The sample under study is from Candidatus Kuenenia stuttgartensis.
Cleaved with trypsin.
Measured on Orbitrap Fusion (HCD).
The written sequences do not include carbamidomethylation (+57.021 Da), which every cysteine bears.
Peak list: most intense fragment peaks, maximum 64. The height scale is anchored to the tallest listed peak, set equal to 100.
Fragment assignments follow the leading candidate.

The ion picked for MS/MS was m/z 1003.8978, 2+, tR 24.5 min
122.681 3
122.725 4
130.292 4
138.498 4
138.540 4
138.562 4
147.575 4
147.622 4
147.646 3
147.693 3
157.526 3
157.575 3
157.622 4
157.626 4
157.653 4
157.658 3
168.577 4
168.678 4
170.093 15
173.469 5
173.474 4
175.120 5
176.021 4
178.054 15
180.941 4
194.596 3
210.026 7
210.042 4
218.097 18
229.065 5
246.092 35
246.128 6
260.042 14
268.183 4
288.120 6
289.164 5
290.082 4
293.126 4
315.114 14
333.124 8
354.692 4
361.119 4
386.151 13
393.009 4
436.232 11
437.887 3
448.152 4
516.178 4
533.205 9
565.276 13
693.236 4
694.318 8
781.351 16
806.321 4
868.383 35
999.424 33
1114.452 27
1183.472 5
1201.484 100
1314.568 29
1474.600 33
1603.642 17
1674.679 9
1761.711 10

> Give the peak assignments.
y1 +R (175.120) | y2 +N (289.164) | y3 +F (436.232) | y4 +E (565.276) | y5 +E (694.318) | y6 +S (781.351) | y7 +S (868.383) | y8 +M (999.424) | y9 +D (1114.452) | y10 +S (1201.484) | y11 +I (1314.568) | y12 +C (1474.600) | y13 +E (1603.642) | y14 +A (1674.679) | y15 +S (1761.711) | b2 +NM (246.092) | b3 +S (333.124) | b5 +AE (533.205) | b6 +C (693.236) | b7 +I (806.321) | y10-H2O (1183.472) | b2-NH3 (229.065) | b3-H2O (315.114) | b4-H2O (386.151) | b5-NH3 (516.178) | a2 (218.097) | int SAE (288.120) | int EC (290.082) | int AEC (361.119) | int SAEC (448.152)

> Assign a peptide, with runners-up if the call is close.
NMSAECISDMSSEEFNR
Probability: 99%

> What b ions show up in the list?
b2, b3, b5, b6 and b7.